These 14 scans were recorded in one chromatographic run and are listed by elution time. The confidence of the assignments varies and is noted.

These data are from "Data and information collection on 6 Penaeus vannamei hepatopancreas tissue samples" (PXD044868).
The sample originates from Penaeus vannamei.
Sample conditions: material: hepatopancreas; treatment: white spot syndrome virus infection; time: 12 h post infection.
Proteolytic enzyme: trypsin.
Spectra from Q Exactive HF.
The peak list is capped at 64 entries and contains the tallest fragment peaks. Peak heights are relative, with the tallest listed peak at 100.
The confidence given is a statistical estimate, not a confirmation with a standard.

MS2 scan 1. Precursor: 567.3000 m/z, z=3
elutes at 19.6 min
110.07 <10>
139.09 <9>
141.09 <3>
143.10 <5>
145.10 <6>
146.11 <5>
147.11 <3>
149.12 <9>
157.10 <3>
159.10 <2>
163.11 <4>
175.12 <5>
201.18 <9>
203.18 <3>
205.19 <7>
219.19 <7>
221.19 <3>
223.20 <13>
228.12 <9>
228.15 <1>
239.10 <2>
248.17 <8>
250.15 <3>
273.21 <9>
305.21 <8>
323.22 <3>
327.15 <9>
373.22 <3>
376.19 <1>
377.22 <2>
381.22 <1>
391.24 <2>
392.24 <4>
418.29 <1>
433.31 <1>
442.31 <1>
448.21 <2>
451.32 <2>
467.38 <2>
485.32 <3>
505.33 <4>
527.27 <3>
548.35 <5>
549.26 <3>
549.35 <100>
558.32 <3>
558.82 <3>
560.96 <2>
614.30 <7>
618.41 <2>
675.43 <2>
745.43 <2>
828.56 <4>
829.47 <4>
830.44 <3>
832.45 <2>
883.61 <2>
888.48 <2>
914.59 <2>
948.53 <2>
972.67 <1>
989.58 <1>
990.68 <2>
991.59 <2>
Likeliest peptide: [iTRAQ8plex]-SLLGESGHSGTHGR selected as M+1, 0.90
Monoisotopic mass: 1697.8752 Da
Explained intensity: 13%
Bonds covered: 9 of 13
Annotated peaks: 175.12 (y1), 527.27 (y5), 614.30 (y6), 376.19 (y7^2), 448.21 (y9^2), 392.24 (b1), 505.33 (b2), 618.41 (b3), 675.43 (b4), 948.53 (b7), 560.96 (precursor-H2O^3), 110.07 (imm. H)

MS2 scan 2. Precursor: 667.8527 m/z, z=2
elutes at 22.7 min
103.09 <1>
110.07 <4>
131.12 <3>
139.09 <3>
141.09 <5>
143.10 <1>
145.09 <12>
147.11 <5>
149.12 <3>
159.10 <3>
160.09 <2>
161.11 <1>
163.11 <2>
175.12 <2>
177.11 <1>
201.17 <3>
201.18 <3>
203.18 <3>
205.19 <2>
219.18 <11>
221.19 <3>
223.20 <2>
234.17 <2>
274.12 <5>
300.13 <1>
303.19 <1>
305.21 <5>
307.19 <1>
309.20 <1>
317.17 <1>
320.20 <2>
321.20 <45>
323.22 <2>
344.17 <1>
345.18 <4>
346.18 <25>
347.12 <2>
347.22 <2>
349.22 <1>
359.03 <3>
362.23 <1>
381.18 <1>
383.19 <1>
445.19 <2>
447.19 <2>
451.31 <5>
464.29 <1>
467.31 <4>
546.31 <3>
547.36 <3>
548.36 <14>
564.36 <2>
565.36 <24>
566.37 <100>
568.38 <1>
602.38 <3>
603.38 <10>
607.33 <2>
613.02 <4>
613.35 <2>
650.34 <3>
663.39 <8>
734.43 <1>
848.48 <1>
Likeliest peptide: LC[Carbamidomethyl]VNNAPDK[iTRAQ8plex], 0.65
Annotated peaks: 451.31 (y1), 663.39 (y3), 734.43 (y4), 848.48 (y5), 274.12 (b2)

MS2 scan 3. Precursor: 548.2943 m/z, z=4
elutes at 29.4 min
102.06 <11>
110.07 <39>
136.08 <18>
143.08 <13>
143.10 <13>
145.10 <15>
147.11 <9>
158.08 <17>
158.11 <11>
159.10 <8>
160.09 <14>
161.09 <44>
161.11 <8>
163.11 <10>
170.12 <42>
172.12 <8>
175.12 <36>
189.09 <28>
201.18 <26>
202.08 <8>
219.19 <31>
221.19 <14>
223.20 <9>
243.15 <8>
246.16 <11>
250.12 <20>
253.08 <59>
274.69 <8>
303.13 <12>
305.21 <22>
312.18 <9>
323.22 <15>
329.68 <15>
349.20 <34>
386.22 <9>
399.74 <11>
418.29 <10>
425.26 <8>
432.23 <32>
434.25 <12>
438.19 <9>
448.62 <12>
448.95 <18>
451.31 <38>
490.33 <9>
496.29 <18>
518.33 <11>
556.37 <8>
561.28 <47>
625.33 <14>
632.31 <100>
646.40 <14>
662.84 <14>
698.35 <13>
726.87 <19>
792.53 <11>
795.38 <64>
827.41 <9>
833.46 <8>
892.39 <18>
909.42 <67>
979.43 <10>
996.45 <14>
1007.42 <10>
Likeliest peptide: [iTRAQ8plex]-IEGTQHPAGEAGLEAIHR, 0.90
Monoisotopic mass: 2189.1496 Da
Explained intensity: 16%
Bonds covered: 10 of 17
Protein's organism: Penaeus vannamei
Specificity: one end was not made by the enzyme
Annotated peaks: 175.12 (y1), 312.18 (y2), 425.26 (y3), 496.29 (y4), 625.33 (y5), 418.29 (b1), 833.46 (b5), 662.84 (b10^2), 698.35 (b11^2), 726.87 (b12^2), 102.06 (imm. E), 110.07 (imm. H)

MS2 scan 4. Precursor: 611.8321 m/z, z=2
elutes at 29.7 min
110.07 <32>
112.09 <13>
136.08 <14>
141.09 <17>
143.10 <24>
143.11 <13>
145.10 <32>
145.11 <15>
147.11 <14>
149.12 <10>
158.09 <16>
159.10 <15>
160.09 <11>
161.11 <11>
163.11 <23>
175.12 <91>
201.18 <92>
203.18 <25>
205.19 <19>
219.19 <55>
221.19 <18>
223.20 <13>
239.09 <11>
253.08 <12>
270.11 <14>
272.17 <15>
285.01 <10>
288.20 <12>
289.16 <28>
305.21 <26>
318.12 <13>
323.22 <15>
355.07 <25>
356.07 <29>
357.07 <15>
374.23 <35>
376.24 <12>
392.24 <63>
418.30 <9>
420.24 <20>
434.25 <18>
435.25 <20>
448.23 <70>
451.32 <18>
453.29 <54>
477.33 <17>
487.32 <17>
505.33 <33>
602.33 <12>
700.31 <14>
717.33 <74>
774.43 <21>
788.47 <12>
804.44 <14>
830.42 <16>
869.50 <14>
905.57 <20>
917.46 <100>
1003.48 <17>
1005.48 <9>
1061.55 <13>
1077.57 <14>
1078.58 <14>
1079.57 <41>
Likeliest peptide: [iTRAQ8plex]-SIPGDLC[Carbamidomethyl]R selected as M+1, 0.90
Monoisotopic mass: 1220.6490 Da
Explained intensity: 31%
Bonds covered: 4 of 7
Protein's organism: Penaeus vannamei
Annotated peaks: 175.12 (y1), 448.23 (y3), 717.33 (y6), 830.42 (y7), 392.24 (b1), 505.33 (b2), 774.43 (b5), 158.09 (y1-NH3), 318.12 (y2-NH3), 700.31 (y6-NH3), 487.32 (b2-H2O), 869.50 (b6-H2O), 477.33 (a2), 602.33 (precursor-H2O^2), 270.11 (int PGD), 112.09 (imm. R-NH3)

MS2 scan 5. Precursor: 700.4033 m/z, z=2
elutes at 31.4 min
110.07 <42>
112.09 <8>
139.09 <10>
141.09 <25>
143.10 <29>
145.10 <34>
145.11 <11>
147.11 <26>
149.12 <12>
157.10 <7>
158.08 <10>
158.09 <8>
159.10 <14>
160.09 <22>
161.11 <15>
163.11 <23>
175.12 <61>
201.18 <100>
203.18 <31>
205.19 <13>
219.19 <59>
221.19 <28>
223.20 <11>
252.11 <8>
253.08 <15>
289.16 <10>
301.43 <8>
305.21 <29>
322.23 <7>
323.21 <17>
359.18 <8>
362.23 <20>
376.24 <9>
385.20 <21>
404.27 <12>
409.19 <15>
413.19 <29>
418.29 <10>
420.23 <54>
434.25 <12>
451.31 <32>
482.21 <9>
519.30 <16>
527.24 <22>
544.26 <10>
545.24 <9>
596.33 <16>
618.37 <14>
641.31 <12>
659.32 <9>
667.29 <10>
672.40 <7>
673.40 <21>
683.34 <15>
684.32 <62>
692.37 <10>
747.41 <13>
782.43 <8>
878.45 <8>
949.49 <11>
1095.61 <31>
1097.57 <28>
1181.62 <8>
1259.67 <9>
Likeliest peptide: [iTRAQ8plex]-DVVEMAK[iTRAQ8plex], 0.80
Annotated peaks: 451.31 (y1), 782.43 (y4), 420.23 (b1), 519.30 (b2), 618.37 (b3), 747.41 (b4), 878.45 (b5), 949.49 (b6), 305.21 (intact tag)

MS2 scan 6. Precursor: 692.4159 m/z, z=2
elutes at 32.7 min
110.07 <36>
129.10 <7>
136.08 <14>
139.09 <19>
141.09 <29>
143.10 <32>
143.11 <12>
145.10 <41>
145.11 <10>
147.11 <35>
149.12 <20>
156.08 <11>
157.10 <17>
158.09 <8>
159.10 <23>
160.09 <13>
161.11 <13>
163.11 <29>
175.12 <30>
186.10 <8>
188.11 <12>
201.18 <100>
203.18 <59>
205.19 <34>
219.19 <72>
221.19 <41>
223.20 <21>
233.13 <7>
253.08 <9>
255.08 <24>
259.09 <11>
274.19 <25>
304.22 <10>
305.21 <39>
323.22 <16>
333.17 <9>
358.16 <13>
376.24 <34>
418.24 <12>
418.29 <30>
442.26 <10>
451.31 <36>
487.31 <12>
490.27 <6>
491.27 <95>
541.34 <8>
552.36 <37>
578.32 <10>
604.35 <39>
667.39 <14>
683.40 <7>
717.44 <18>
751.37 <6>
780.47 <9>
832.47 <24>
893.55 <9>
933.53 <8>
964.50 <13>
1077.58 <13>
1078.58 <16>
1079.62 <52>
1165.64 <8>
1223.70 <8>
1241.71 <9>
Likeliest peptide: [iTRAQ8plex]-ADIIDTK[iTRAQ8plex], 0.99
Monoisotopic mass: 1382.8231 Da
Explained intensity: 22%
Bonds covered: 6 of 6
Protein's organism: Penaeus vannamei
Specificity: one end was not made by the enzyme
Annotated peaks: 451.31 (y1), 552.36 (y2), 667.39 (y3), 780.47 (y4), 893.55 (y5), 376.24 (b1), 491.27 (b2), 604.35 (b3), 717.44 (b4), 832.47 (b5)

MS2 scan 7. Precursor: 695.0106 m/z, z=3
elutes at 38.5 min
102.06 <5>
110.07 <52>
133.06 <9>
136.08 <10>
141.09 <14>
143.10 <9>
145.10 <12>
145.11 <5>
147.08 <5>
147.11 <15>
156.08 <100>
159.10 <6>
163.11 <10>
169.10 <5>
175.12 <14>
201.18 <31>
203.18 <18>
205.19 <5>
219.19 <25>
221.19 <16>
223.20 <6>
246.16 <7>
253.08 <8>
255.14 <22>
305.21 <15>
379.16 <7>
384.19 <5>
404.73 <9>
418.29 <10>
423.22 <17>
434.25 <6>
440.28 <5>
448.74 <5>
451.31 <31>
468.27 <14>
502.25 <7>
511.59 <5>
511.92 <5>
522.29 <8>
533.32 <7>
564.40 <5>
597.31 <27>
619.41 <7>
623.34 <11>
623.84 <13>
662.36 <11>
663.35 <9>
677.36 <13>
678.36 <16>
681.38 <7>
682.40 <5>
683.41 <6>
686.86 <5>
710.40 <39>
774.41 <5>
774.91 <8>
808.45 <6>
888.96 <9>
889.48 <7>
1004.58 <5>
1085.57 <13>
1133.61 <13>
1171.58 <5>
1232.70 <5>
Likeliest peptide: [iTRAQ8plex]-EVEPHLPEHC[Carbamidomethyl]IFASN, 0.40
Annotated peaks: 133.06 (y1), 434.25 (b1), 533.32 (b2), 662.36 (b3), 448.74 (b5^2), 686.86 (b9^2), 102.06 (imm. E), 110.07 (imm. H)

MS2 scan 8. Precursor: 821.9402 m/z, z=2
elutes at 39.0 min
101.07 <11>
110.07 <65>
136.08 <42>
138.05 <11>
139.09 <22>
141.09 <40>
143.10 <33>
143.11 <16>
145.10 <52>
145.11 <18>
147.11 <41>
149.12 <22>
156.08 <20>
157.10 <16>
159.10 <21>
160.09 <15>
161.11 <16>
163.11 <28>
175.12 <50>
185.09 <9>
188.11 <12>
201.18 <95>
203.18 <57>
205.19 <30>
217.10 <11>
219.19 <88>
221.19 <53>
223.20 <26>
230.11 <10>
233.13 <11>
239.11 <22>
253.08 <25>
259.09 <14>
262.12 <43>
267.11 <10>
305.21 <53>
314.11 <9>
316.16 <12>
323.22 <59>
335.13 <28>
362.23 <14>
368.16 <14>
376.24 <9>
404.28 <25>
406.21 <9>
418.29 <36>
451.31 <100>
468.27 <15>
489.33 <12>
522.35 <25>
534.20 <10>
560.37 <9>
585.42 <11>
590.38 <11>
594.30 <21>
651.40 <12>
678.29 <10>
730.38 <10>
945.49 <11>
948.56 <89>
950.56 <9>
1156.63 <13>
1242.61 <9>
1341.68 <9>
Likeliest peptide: FNYGNVPSLEAK[iTRAQ8plex], 0.80
Annotated peaks: 451.31 (y1), 522.35 (y2), 651.40 (y3), 948.56 (y6), 262.12 (b2), 678.29 (b6-NH3), 136.08 (imm. Y)

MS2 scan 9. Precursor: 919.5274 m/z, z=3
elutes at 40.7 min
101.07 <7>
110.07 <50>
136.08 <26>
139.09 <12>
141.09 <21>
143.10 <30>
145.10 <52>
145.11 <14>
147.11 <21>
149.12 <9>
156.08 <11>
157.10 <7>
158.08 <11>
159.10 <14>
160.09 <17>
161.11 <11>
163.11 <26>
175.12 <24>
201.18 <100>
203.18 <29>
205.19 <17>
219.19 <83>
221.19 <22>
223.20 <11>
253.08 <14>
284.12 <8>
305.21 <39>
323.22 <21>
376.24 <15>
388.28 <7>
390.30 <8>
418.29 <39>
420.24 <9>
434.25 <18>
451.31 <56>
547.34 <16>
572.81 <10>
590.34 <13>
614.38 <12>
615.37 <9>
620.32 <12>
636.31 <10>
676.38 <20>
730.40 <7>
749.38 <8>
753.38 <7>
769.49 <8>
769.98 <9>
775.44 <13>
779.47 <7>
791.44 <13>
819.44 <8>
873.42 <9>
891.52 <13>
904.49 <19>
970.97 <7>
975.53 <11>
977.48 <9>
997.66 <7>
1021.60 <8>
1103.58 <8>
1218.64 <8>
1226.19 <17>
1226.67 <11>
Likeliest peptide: [iTRAQ8plex]-IEEVEAGADGQIEINK[iTRAQ8plex]K[iTRAQ8plex] selected as M+1, 0.95
Monoisotopic mass: 2754.5532 Da
Explained intensity: 18%
Bonds covered: 10 of 16
Protein's organism: Penaeus vannamei
Annotated peaks: 451.31 (y1), 997.66 (y3), 769.49 (y8^2), 418.29 (b1), 547.34 (b2), 676.38 (b3), 775.44 (b4), 904.49 (b5), 975.53 (b6), 1103.58 (b8), 390.30 (a1), 101.07 (imm. Q)

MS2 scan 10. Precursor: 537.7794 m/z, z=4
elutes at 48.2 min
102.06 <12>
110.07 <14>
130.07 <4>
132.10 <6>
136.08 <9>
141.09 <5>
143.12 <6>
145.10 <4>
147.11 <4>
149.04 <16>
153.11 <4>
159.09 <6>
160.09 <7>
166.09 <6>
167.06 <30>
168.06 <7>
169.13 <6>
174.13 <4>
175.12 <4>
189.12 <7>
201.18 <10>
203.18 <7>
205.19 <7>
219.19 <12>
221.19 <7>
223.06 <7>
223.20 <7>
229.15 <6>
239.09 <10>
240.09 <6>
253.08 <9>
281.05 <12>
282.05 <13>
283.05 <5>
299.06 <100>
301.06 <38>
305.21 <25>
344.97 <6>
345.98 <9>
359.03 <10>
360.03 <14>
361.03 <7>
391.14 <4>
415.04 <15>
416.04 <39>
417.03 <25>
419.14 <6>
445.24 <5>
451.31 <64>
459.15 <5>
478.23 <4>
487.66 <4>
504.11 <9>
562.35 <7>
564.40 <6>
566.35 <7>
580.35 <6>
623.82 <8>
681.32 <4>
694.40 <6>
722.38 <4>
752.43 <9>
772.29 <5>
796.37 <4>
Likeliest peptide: LSNYLDPVDELHWDK[iTRAQ8plex], 0.80
Annotated peaks: 451.31 (y1), 566.35 (y2), 752.43 (y3), 445.24 (y4^2), 623.82 (y7^2), 478.23 (b4), 102.06 (imm. E), 110.07 (imm. H), 136.08 (imm. Y), 159.09 (imm. W)

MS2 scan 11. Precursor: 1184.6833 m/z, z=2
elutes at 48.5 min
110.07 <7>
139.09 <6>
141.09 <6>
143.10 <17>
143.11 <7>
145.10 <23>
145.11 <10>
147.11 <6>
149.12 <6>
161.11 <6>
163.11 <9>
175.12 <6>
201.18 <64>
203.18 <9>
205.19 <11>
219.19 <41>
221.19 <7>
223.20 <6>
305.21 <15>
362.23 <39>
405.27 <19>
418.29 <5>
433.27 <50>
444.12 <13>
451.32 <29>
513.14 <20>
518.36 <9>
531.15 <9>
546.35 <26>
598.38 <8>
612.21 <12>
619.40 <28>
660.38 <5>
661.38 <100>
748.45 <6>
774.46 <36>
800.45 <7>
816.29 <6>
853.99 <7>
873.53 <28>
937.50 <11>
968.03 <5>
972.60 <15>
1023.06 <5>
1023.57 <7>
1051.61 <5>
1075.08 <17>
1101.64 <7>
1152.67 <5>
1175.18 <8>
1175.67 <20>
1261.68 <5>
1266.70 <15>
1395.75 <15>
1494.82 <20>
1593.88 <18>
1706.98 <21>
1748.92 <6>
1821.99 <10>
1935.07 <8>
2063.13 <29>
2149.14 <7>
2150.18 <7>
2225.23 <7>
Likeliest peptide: [iTRAQ8plex]-GALDIVVENTFREPAK[iTRAQ8plex] selected as M+1, 0.99
Monoisotopic mass: 2366.3419 Da
Explained intensity: 55%
Bonds covered: 13 of 15
Protein's organism: Penaeus vannamei
Annotated peaks: 451.32 (y1), 619.40 (y3), 748.45 (y4), 1051.61 (y6), 1152.67 (y7), 1266.70 (y8), 1395.75 (y9), 1494.82 (y10), 1593.88 (y11), 1706.98 (y12), 853.99 (y12^2), 1821.99 (y13), 1935.07 (y14), 362.23 (b1), 433.27 (b2), 546.35 (b3), 661.38 (b4), 774.46 (b5), 873.53 (b6), 972.60 (b7), 1101.64 (b8), 405.27 (a2), 518.36 (a3), 1175.67 (precursor-NH3^2), 305.21 (intact tag)

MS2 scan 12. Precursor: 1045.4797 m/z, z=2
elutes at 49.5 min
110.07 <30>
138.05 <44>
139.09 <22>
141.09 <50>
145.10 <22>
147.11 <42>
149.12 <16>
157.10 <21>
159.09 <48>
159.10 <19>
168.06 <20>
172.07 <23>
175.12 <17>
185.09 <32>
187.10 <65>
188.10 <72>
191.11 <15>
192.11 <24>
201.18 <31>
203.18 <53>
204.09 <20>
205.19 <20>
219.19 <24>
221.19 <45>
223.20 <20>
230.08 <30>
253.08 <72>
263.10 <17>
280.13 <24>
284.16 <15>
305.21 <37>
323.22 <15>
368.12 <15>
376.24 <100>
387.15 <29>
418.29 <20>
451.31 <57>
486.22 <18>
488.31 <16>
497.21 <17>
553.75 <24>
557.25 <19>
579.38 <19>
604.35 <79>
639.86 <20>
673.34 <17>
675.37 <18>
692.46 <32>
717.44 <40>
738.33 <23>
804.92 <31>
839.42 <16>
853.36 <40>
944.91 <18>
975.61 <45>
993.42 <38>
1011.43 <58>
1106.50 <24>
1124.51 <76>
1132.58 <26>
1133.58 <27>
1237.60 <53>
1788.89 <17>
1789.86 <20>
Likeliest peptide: [iTRAQ8plex]-ASC[Carbamidomethyl]DDGTLINDSSLGNF, 0.85
Monoisotopic mass: 2088.9577 Da
Explained intensity: 22%
Bonds covered: 7 of 16
Protein's organism: Penaeus vannamei
Specificity: one end was not made by the enzyme
Annotated peaks: 280.13 (y2), 376.24 (b1), 738.33 (b4), 853.36 (b5), 1011.43 (b7), 1124.51 (b8), 1237.60 (b9), 263.10 (y2-NH3), 993.42 (b7-H2O), 1106.50 (b8-H2O)

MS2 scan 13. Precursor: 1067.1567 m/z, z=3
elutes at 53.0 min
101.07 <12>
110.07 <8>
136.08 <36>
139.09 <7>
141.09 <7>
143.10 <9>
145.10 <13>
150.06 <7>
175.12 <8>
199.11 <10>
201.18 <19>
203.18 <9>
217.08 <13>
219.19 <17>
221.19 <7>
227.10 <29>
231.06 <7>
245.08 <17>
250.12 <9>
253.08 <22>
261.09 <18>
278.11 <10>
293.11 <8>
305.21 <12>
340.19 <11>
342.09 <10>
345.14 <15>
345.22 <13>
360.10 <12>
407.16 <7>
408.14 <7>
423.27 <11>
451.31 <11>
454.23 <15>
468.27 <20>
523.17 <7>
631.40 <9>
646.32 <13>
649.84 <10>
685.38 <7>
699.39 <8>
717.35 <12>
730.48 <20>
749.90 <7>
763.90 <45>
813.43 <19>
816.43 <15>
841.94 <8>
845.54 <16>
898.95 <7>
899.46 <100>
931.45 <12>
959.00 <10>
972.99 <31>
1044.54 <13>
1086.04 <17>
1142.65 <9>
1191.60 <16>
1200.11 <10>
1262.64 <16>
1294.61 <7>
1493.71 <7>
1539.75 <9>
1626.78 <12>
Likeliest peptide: [iTRAQ8plex]-YGGFTRPTNVEVGDFPELNYEDDEM selected as M+1, 0.70 / [iTRAQ8plex]-YGGFTRPTNVEVGDFPELN[Deamidated]YEDDEM, 0.20
A deamidated peptide is hard to tell from a heavier isotope of the unmodified one.
Protein's organism: Penaeus vannamei
Annotated peaks, taking the likeliest candidate: 150.06 (y1), 468.27 (b1), 649.84 (b9^2), 763.90 (b11^2), 813.43 (b12^2), 841.94 (b13^2), 899.46 (b14^2), 972.99 (b15^2), 1086.04 (b17^2), 261.09 (y2-H2O), 340.19 (int PEL), 342.09 (int EDD-H2O), 360.10 (int EDD), 407.16 (int NYE), 408.14 (int YED), 454.23 (int PELN), 523.17 (int YEDD), 136.08 (imm. Y)

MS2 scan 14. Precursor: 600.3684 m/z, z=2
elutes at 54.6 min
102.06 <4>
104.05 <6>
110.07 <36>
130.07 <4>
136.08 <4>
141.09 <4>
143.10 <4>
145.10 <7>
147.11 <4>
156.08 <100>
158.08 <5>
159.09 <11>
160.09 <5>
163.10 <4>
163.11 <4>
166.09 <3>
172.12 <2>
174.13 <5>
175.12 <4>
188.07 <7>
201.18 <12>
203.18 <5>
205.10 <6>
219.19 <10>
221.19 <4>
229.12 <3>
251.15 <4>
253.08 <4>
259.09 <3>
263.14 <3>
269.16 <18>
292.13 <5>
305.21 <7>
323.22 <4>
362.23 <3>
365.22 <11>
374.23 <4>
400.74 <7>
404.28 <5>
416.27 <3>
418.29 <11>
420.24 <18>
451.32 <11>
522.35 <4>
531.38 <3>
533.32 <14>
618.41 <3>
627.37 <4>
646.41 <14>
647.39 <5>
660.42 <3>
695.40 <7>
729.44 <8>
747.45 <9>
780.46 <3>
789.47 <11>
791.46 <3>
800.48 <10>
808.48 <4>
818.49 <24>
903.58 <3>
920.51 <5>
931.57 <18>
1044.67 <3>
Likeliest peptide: [iTRAQ8plex]-DLITALLH, 0.99
Monoisotopic mass: 1198.7228 Da
Explained intensity: 52%
Bonds covered: 7 of 7
Protein's organism: Penaeus vannamei
Specificity: one end was not made by the enzyme
Annotated peaks: 156.08 (y1), 269.16 (y2), 420.24 (b1), 533.32 (b2), 646.41 (b3), 747.45 (b4), 818.49 (b5), 931.57 (b6), 251.15 (y2-H2O), 729.44 (b4-H2O), 800.48 (b5-H2O), 618.41 (a3), 903.58 (a6), 110.07 (imm. H)